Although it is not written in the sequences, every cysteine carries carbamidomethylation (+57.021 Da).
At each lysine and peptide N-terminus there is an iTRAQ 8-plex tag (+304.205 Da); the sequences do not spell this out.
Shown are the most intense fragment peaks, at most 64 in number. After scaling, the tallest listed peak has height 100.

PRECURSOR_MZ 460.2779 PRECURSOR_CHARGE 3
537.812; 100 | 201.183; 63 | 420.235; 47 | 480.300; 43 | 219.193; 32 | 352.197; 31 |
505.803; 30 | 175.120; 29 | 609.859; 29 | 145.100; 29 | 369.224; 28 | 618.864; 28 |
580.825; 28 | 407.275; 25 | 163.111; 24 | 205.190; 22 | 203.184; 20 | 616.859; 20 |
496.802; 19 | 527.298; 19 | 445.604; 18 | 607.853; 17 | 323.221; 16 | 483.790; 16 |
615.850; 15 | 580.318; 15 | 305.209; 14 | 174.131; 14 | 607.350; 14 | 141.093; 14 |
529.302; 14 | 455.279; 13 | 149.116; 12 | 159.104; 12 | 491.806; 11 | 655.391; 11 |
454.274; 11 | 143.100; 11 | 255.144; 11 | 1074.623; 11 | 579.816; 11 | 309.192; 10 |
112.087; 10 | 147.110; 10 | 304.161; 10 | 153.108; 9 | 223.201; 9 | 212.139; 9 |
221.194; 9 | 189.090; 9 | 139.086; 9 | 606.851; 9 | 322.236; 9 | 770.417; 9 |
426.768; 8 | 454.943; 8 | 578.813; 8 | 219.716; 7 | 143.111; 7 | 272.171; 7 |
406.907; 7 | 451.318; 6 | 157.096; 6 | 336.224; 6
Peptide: DKGTPPR, 99%
Chemical formula: C46[13C]14H103N17[15N]2O17 | Mass error: -5.1 ppm | Matched intensity: 27% | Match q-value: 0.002 | Residues whose order the peaks leave open: none
Assigned peaks: imm(R-NH3) = 112.087; y1+ = 175.120; y2-NH3+ = 255.144; y2+ = 272.171; y3-NH3+ = 352.197; y3+ = 369.224; b1+ = 420.235; b2++ = 426.768; precursor-H2O+++ = 454.274; b3++ = 455.279; y6++ = 480.300; b4-H2O++ = 496.802; b4++ = 505.803; y5+ = 527.298

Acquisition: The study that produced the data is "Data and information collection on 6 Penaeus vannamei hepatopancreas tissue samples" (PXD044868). The sample originates from Penaeus vannamei. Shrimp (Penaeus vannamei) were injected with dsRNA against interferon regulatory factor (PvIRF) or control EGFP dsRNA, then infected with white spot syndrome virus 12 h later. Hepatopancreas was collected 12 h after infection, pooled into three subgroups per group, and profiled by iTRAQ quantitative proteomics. Conditions of this sample: material: hepatopancreas; treatment: white spot syndrome virus infection; time: 12 h post infection. Protein digestion was performed with trypsin. The mass spectrometer was Q Exactive HF.